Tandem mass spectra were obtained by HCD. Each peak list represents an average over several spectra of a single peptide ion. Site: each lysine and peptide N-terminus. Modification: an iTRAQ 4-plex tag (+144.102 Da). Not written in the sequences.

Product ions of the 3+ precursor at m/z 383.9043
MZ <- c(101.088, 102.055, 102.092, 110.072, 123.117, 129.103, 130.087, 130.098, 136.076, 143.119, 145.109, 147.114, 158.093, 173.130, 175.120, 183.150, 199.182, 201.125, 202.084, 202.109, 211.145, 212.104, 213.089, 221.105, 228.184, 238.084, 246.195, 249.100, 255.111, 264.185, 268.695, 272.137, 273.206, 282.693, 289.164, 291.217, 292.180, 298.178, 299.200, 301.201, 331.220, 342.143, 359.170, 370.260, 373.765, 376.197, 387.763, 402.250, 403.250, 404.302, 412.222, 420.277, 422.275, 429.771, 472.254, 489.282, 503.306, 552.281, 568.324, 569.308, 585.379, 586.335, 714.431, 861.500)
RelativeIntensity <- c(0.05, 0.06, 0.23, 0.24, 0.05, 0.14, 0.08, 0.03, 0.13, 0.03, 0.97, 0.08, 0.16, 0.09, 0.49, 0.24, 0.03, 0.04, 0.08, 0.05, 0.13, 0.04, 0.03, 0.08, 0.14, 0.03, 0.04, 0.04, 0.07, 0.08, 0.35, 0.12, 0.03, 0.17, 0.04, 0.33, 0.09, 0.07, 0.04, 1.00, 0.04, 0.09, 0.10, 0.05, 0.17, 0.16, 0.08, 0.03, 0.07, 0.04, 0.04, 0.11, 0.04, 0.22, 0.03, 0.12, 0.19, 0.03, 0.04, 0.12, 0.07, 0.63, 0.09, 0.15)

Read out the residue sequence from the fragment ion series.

Neutral precursor mass: 1148.691 Da, from m/z 383.9043 at charge 3+.

The y series goes from the C-terminus, and its starting value is water plus a proton (19.018):
y1 175.120: +156.102 = R
y2 289.164: +114.044 = N
y3 376.197: +87.033 = S
y4 489.282: +113.085 = L/I
y5 586.335: +97.053 = P
Difference between MH+ and the last y ion: 563.36 = a gap consistent with F + K(+144.10), after taking off the terminal +144.10

These steps get as far as [563.36]PLSNR, leaving the gaps open. I and L are not distinguished.

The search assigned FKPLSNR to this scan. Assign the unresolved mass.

563.36: [+144.1021]-FK[+144.1021], 563.368 by calculation
Calculated mass 1148.691 Da; observed 1148.691 Da.

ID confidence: confident
Peak identities:
ion	m/z
whole tag	145.109
y1-NH3	158.093
y1	175.120
a1	264.185
y2-NH3	272.137
b2^2	282.693
y2	289.164
b1	292.180
int PLS	298.178
b3^2	331.220
y3-NH3	359.170
y3	376.197
b4^2	387.763
int PLSN	412.222
b5-H2O^2	422.275
y6^2	429.771
y4-NH3	472.254
y4	489.282
y5-H2O	568.324
y5-NH3	569.308
y5	586.335